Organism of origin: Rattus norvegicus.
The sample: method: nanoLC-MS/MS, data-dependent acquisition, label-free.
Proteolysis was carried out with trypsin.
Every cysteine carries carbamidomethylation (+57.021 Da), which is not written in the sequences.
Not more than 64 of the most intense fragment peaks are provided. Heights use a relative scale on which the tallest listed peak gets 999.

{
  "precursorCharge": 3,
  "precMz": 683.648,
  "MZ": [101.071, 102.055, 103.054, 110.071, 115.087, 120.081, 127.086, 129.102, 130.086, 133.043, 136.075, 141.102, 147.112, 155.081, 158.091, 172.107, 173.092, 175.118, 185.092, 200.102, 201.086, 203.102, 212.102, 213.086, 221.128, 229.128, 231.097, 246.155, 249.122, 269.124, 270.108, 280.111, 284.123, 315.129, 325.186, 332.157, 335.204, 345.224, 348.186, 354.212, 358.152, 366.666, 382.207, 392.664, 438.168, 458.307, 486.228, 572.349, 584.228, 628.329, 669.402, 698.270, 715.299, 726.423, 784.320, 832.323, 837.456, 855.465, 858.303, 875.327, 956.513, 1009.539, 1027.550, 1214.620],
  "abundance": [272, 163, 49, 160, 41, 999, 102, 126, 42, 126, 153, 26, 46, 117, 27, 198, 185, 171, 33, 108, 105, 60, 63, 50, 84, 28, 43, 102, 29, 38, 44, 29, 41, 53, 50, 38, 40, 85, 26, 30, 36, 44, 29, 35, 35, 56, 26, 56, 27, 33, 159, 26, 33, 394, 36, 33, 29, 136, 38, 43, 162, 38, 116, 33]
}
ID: AADK[Succinyl]DNCFATEGPNLVAR
Confidence: 0.90
PTMs: succinylation on K4
Monoisotopic mass: 2047.9269 Da
Protein: Albumin (Alb, P02770)
Protein positions: 585-602
Fragment annotation: Imm-E (102.055); a2 (115.087); Imm-F (120.081); internal GP-CO (127.086); Imm-C(cam) (133.043); internal GP (155.081); y1-NH3 (158.091); internal AT (173.092); y1 (175.118); internal TE-CO (203.102); internal PN (212.102); internal TE-H2O (213.086); y2-NH3 (229.128); internal TE (231.097); y2 (246.155); internal GPN (269.124); internal EGP (284.123); internal PNL (325.186); y6²⁺ (335.204); y3 (345.224); internal GPNL (382.207); y4 (458.307); y5 (572.349); y6 (669.402); y7 (726.423); y8-H2O (837.456); y8 (855.465); y9 (956.513); y10-H2O (1009.539); y10 (1027.550)